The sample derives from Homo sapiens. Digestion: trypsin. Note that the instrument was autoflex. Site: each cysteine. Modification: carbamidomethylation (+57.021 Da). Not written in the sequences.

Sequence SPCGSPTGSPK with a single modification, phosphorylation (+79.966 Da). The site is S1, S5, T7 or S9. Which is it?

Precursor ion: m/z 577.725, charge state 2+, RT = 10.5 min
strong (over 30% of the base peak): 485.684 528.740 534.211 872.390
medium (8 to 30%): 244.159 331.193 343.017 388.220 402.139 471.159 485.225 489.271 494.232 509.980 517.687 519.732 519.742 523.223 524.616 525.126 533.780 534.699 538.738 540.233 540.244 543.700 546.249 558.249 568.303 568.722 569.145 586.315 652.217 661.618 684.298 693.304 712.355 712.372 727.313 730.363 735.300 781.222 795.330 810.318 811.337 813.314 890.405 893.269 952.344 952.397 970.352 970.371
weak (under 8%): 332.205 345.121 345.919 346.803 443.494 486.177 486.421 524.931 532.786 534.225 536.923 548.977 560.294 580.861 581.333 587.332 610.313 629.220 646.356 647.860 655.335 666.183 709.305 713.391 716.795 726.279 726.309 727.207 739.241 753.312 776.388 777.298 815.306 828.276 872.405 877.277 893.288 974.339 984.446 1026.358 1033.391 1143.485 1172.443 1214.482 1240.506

Supporting ion data: y5 at 489.271, b5 at 569.145 and y6 at 586.315. Fit: S5, not T7. A fit to y9 2+ at 485.684, y10 2+ at 534.211 and y9 at 970.371 is obtained with S5 and not with S1. Ion evidence (y3 at 331.193, y4 at 388.220 and b5 at 569.145) fits S5, not S9. The site is S5: SPCGS(ph)PTGSPK.

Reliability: firm, 99%
Peak assignments:
y2: 244.159
y3: 331.193
b3: 345.121
y4: 388.220
b4: 402.139
b5-H3PO4: 471.159
y10-H3PO4 2+: 485.225
y9 2+: 485.684
y5: 489.271
precursor-H3PO4 2+: 528.740
y10 2+: 534.211
y6-H2O: 568.303
precursor-H2O 2+: 568.722
b5: 569.145
y6: 586.315
y7-H3PO4: 655.335
b6: 666.183
y8-H3PO4: 712.355
b8-H3PO4: 726.279
y7-H2O: 735.300
y7: 753.312
y8: 810.318
b9-H3PO4: 813.314
y9-H3PO4: 872.390
b9-H2O: 893.288
y9-H2O: 952.344
y9: 970.371